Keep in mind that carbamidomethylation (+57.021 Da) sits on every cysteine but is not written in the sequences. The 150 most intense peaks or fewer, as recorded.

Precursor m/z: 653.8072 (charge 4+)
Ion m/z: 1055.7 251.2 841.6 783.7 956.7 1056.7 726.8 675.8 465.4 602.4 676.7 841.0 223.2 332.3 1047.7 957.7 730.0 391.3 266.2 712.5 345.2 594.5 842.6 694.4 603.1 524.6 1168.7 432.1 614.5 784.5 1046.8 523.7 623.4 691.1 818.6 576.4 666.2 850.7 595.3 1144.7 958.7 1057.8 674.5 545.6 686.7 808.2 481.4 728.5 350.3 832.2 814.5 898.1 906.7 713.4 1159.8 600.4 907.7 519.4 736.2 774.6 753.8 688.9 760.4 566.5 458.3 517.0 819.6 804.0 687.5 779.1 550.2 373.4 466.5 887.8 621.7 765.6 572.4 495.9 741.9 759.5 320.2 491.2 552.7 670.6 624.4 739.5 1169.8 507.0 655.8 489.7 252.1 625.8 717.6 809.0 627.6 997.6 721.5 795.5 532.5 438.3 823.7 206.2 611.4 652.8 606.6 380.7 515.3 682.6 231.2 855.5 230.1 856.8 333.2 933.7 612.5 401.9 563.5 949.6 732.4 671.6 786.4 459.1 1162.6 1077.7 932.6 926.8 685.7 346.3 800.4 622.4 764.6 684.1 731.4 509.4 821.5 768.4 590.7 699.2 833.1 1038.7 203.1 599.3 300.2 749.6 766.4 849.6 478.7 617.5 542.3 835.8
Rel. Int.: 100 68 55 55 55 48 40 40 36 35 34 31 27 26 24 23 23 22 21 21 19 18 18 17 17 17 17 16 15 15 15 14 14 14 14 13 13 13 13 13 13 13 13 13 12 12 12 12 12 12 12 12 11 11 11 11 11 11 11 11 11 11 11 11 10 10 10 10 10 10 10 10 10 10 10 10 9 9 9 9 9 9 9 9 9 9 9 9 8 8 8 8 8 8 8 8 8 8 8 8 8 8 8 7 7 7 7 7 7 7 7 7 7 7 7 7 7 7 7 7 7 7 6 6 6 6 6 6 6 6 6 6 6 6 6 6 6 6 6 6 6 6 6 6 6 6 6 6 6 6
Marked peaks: y10++ at 602.4, y11++ +F at 675.8, y12++ +T at 726.8, y13++ +N at 783.7, y14++ +D at 841.0, y15++ +N at 898.1, y18++ +ANN at 1047.7, b3 +GDF at 320.2, b4 +A at 391.3, b5 +K at 519.4, b8-H2O at 800.4, b6-H2O or b11-H2O++ at 572.4
Candidates:
1. GDFAKANNNDNTFNQVSEDLRSR [0.99]
PTMs: none | Elemental formula: C107H166N36O41 | Precursor error: -0.5 ppm | Matched intensity: 15% | Backbone bonds with an ion: 9 of 22

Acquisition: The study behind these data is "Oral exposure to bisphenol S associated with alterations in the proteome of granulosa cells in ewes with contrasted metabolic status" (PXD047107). Origin (species): Ovis aries. Conditions of this sample: strain: Ile-de-France; material: granulosa cells from preovulatory follicles; fraction: gel band 2. The proteins had been digested by trypsin. The peptides were measured on LTQ Orbitrap Velos. Fragment masses are of low resolution, good to about 0.5 m/z.